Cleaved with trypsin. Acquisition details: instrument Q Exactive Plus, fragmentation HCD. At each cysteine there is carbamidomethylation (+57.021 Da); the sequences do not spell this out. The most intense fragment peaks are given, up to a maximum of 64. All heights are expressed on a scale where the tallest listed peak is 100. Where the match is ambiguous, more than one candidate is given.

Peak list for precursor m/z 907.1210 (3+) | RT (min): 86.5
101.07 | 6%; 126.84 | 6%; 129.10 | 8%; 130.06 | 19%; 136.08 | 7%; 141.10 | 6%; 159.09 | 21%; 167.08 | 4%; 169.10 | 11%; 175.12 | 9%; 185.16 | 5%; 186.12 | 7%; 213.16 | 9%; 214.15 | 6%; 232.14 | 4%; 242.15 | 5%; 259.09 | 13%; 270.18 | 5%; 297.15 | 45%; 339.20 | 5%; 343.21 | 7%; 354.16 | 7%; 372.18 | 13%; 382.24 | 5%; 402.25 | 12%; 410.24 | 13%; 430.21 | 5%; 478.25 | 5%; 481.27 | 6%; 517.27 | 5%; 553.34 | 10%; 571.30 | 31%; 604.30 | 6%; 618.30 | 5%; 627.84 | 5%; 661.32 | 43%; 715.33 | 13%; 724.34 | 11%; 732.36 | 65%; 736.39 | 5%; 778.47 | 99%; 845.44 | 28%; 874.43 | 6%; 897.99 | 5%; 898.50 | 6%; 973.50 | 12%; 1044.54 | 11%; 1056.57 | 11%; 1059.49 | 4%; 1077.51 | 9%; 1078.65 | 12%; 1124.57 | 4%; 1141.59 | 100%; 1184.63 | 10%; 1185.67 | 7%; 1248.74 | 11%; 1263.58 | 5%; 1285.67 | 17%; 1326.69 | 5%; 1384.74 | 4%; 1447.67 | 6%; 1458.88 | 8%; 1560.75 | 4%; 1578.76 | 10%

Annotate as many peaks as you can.
1141.59,y11
732.36,y7
297.15,int PAQ
661.32,y6
571.30,y11++
845.44,y8
159.09,W immonium
372.18,b3
259.09,b2
410.24,int LPAQ
715.33,y7-NH3
402.25,y3
973.50,y9
724.34,b12-H2O++
169.10,int PA
1044.54,y10
1578.76,b13
175.12,y1
1077.51,b9
136.08,Y immonium
354.16,b3-H2O
214.15,int QI-CO
101.07,Q immonium
604.30,y5
481.27,int PAQIA
1447.67,b12-H2O
141.10,int PA-CO
478.25,y9-H2O++
1263.58,b10
242.15,int QI
627.84,y12++
517.27,y4
1059.49,b9-H2O
1560.75,b13-H2O
1124.57,y11-NH3

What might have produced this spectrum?
EELLGYKDEWTTLPAQIAGSDVQR
Match confidence: 0.99
Probable second peptide in the scan: SGNPPLGLGLGGLQPLPAR, 2+, precursor 907.52. Ions: y3 343.21, y5 553.34, b8 736.39, y13 1248.74, y15 1458.88